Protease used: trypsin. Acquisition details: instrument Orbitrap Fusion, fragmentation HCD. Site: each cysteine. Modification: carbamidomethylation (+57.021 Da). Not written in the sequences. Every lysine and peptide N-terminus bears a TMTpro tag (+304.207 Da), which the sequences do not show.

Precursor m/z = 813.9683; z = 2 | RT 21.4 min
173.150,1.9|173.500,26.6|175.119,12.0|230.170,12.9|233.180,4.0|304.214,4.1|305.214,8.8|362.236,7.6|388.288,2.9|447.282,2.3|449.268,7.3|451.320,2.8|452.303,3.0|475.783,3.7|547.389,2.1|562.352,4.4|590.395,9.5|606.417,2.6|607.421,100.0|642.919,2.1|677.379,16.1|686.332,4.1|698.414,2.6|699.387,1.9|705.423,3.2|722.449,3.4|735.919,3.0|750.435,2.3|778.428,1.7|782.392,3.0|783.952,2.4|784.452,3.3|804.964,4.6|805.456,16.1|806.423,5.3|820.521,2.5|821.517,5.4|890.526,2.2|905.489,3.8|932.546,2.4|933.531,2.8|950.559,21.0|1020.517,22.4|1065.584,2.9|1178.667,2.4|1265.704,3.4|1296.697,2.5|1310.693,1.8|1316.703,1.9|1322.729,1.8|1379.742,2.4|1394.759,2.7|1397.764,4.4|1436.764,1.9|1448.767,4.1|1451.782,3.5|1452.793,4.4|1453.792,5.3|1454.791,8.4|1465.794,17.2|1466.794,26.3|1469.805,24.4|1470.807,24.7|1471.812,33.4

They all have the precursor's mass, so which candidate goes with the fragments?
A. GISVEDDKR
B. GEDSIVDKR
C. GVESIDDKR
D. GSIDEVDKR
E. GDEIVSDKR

D
Number of matched b and y ions: 10 for A, 10 for B, 11 for C, 16 for D and 8 for E.

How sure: secure
Annotated peaks: y1 at 175.119, intact tag at 305.214, b1 at 362.236, b2 at 449.268, y5^2 at 475.783, b3 at 562.352, y2-NH3 at 590.395, y2 at 607.421, b4 at 677.379, y3-NH3 at 705.423, y3 at 722.449, a5 at 778.428, parent-H2O^2 at 804.964, parent-NH3^2 at 805.456, b5 at 806.423, y4 at 821.517, b6 at 905.489, y5-H2O at 932.546, y5-NH3 at 933.531, y5 at 950.559, b7 at 1020.517, y6 at 1065.584, y7 at 1178.667, y8 at 1265.704